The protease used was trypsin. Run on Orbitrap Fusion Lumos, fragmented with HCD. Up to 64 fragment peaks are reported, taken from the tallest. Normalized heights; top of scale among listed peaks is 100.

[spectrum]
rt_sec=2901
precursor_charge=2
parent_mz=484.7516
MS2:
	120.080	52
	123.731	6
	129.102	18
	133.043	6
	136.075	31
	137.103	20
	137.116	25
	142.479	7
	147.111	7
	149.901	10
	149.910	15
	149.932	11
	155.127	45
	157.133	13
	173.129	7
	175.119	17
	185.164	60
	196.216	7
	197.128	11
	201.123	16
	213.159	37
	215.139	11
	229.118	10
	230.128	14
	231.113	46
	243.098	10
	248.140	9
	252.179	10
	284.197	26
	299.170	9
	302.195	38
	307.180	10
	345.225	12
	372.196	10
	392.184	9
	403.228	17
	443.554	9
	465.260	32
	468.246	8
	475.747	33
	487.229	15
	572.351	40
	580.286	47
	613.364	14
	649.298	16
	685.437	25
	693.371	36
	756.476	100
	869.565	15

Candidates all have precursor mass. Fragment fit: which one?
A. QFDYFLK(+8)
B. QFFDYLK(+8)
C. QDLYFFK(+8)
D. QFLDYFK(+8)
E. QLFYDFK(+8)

Candidate D, QFLDYFK(+8). Match counts for b and y ions: 2 for A, 2 for B, 2 for C, 5 for D and 3 for E.

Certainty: almost certain
Annotation: 155.127 y1, 302.195 y2, 465.260 y3, 580.286 y4, 693.371 y5, 137.116 y1-H2O, 372.196 b3-NH3, 649.298 b5-H2O, 248.140 a2, 475.747 parent-H2O++, 392.184 LDY internal, 120.080 imm(F), 136.075 imm(Y)